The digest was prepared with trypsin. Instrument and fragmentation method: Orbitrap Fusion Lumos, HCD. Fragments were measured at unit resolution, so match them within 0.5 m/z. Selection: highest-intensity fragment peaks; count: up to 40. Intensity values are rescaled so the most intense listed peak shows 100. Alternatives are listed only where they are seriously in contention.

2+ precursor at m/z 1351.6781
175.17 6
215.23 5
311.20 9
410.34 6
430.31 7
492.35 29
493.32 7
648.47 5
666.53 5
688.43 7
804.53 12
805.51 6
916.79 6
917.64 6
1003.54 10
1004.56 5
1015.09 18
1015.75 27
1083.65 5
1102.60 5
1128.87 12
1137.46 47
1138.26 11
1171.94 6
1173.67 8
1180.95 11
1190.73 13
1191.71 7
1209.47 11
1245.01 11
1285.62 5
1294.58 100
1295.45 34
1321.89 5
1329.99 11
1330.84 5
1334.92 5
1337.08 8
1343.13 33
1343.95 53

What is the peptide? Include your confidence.
DVAGSPFPVNVTAQEAVSEVGRPYGR
How sure: firm

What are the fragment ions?
y1+ = 175.17; b5+ = 430.31; y4+ = 492.35; y4+ 13C = 493.32; y5+ = 648.47; y6-NH3+ = 688.43; y7+ = 804.53; y7+ 13C = 805.51; y9-NH3+ = 1003.54; y9-NH3+ 13C = 1004.56; y19++ = 1015.09; b11+ = 1083.65; y10-NH3+ = 1102.60; y21++ = 1137.46; y11-NH3+ = 1173.67; y22++ = 1180.95; y11+ = 1190.73; y11+ 13C = 1191.71; y23++ = 1209.47; y24++ = 1245.01; y25++ = 1294.58; p-H2O++ = 1343.13